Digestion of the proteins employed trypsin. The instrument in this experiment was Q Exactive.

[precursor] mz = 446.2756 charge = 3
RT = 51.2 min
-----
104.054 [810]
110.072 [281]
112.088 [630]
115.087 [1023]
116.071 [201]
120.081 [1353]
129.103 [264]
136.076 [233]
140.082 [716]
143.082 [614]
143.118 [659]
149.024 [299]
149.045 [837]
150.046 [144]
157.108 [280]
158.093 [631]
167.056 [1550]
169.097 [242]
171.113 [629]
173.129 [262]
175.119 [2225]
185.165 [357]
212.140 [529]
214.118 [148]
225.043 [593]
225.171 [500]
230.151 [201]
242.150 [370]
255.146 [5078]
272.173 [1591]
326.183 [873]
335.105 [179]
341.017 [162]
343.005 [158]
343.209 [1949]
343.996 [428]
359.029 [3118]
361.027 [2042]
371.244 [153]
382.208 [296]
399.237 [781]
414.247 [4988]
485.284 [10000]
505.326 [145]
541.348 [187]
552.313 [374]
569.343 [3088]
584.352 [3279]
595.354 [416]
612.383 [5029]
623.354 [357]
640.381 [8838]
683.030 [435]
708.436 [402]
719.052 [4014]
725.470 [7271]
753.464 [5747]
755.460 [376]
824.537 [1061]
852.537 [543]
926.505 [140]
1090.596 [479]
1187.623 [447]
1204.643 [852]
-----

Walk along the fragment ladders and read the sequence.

Converting the precursor at m/z 446.2756 (3+) to neutral mass gives 1335.805 Da.

The y-ion series, read from the C-terminus, with a start of 19.018 (water plus a proton):
y1 175.119: +156.101 = R
y2 272.173: +97.054 = P
y3 343.209: +71.036 = A
y4 414.247: +71.038 = A
y5 485.284: +71.037 = A
y6 584.352: +99.068 = V
Spacing between the final y ion and MH+: 752.46 = an unread stretch

With a proton (1.007) as the starting point, the b ladder from the N-terminus reads:
b? 399.237: +398.230 = an unread stretch
b? 569.343: +170.106 = tentatively A + V, or G + L/I, order unknown
b? 640.381: +71.038 = A
b? 753.464: +113.083 = L/I
b? 852.537: +99.073 = V

Combined: {398.230}{170.106}ALVAAAPR. These steps give only the mass of each gap. I and L are not distinguished.

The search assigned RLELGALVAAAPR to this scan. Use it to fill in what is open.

398.230 Da is RLE, whose residues add up to 398.228.
170.106 Da is LG, whose residues add up to 170.106.
Peptide mass: 1335.799 Da (calculated).

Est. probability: 99%
Peak assignments:
- y5, 485.284
- b6, 640.381
- a7, 725.470
- b7, 753.464
- y2-17, 255.146
- a6, 612.383
- y4, 414.247
- y6, 584.352
- b5, 569.343
- y1, 175.119
- y3, 343.209
- y2, 272.173
- a8, 824.537
- int AA-28, 115.087
- y3-17, 326.183
- b3, 399.237
- int LG-28, 143.118
- y1-17, 158.093
- Imm-R-17, 112.088
- int LG, 171.113
- int AA, 143.082
- b8, 852.537
- b5-17, 552.313
- int LGA, 242.150
- b6-17, 623.354
- b3-17, 382.208
- y1-18, 157.108
- int AP, 169.097
- a5, 541.348
- a3, 371.244
- int AAA, 214.118